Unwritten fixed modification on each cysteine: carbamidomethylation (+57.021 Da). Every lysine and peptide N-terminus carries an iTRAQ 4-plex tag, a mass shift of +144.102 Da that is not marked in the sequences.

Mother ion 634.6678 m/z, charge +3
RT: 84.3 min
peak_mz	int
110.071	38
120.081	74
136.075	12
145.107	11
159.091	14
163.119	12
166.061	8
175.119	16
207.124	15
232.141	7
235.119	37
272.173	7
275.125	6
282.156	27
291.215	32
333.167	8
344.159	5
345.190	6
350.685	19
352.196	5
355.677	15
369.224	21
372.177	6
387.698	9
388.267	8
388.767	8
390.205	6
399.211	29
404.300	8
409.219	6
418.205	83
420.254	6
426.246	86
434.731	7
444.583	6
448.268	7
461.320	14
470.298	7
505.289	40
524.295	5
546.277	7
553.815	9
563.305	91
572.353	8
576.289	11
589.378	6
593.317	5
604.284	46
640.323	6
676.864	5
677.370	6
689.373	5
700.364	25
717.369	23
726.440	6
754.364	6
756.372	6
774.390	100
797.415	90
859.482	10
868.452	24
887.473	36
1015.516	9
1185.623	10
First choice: SADWLGLFAPHHGPPR, 0.99
Modified residues: only the fixed ones | Error: -0.1 ppm | Backbone bonds with an ion: 14 of 15 | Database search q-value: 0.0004 | Taxon: Homo sapiens | Observed mass: 1900.982 Da | Residues the ladder does not order: A2-D3
Fragment annotation: 175.119 y1, 272.173 y2, 369.224 y3, 426.246 y4, 563.305 y5, 282.156 y5^2+, 700.364 y6, 350.685 y6^2+, 797.415 y7, 399.211 y7^2+, 868.452 y8, 434.731 y8^2+, 1015.516 y9, 1185.623 y11, 593.317 y11^2+, 232.141 b1, 418.205 b3, 604.284 b4, 717.369 b5, 774.390 b6, 887.473 b7, 352.196 y3-NH3, 409.219 y4-NH3, 546.277 y5-NH3, 756.372 b6-H2O, 576.289 a4, 689.373 a5, 859.482 a7, 207.124 internal-PH-CO, 235.119 internal-PH, 275.125 internal-HH, 372.177 internal-PHH, 110.071 immonium H, 120.081 immonium F, 159.091 immonium W, 145.107 intact tag

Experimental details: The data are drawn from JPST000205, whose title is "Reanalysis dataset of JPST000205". Taxon: Homo sapiens. iTRAQ 4-plex labelled peptides from HCT116 clones, SCX fractionation, reversed-phase LC-MS/MS on LTQ Orbitrap Velos with HCD (and CID) fragmentation. Proteins were subjected to digestion with trypsin. Instrument for these spectra: LTQ Orbitrap Velos.